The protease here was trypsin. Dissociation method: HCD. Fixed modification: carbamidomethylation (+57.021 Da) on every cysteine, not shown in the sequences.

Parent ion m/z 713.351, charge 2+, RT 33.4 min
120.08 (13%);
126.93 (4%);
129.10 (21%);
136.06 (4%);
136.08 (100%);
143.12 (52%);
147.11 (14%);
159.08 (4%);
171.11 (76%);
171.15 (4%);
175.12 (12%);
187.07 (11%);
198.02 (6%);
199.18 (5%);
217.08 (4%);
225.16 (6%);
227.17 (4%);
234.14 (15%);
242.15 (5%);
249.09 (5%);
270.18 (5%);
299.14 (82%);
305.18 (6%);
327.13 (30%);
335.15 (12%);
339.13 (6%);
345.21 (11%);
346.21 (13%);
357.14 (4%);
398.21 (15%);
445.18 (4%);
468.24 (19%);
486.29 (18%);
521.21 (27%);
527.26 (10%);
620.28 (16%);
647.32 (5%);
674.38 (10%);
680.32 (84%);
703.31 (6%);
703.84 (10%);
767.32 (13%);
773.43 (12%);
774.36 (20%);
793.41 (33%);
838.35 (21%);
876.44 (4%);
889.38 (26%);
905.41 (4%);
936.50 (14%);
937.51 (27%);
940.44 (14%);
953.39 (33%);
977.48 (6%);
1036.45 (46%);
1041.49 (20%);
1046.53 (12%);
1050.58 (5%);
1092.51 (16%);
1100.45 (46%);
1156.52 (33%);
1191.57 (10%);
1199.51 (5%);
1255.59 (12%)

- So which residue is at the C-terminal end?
  Lysine, K.

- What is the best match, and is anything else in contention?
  {"AVVDTM(ox)LPDYASK": "secure, 99%"}

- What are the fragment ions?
  y1-H2O at 129.10, imm Y at 136.08, a2 at 143.12, y1 at 147.11, internal AS at 159.08, b2 at 171.11, internal DT at 217.08, y2 at 234.14, internal TM(ox) at 249.09, b3 at 270.18, y3 at 305.18, y4 at 468.24, y6 at 680.32, y7 at 793.41, y8-CH4SO at 876.44, y8 at 940.44, y9 at 1041.49, y10-CH4SO at 1092.51, y10 at 1156.52, y11 at 1255.59

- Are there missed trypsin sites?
  There are none.